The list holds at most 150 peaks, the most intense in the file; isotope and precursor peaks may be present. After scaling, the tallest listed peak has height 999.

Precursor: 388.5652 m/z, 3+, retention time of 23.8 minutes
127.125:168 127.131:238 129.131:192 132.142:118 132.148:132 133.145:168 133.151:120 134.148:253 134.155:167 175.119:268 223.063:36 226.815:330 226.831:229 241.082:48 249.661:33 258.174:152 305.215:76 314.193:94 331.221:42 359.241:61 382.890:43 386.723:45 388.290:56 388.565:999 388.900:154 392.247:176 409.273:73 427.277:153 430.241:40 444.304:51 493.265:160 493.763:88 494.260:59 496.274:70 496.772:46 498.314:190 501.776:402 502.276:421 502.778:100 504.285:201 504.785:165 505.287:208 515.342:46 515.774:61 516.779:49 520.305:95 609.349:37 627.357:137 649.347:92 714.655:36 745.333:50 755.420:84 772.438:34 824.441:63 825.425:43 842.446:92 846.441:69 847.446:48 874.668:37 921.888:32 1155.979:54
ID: [TMTpro]-SQEAIRR
Assignment confidence: confident
Mods: a TMTpro tag on the N-terminus | Calculated mass: 1162.6743 Da | Matched intensity: 57% | Protein match: GTPase Der (engA, Q6MLR3) | Protein's organism: Bdellovibrio bacteriovorus | Stretches of unproven order: none
Peak identities:
| m/z | ion |
|---|---|
| 127.125 | reporter ion |
| 127.131 | reporter ion |
| 129.131 | reporter ion |
| 132.142 | reporter ion |
| 132.148 | reporter ion |
| 133.145 | reporter ion |
| 133.151 | reporter ion |
| 134.148 | reporter ion |
| 134.155 | reporter ion |
| 175.119 | y1 |
| 249.661 | y4-NH3++ |
| 258.174 | y4++ |
| 305.215 | intact tag |
| 314.193 | y2-NH3 |
| 331.221 | y2 |
| 382.890 | prec-NH3+++ |
| 386.723 | y6++ |
| 388.565 | prec+++ |
| 388.900 | prec+++ 13C |
| 392.247 | b1 |
| 427.277 | y3-NH3 |
| 444.304 | y3 |
| 498.314 | y4-NH3 |
| 515.342 | y4 |
| 520.305 | b2 |
| 627.357 | y5-NH3 |
| 649.347 | b3 |
| 755.420 | y6-NH3 |
| 772.438 | y6 |

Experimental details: Sample: Bdellovibrio bacteriovorus HD100. Recorded for this sample: strain: HD100 and K-12 MG1655; material: cell pellet; genotype: wild type; medium: Ca/HEPES buffer. For digestion, trypsin was used. What were the spectra measured on? Orbitrap Fusion Lumos.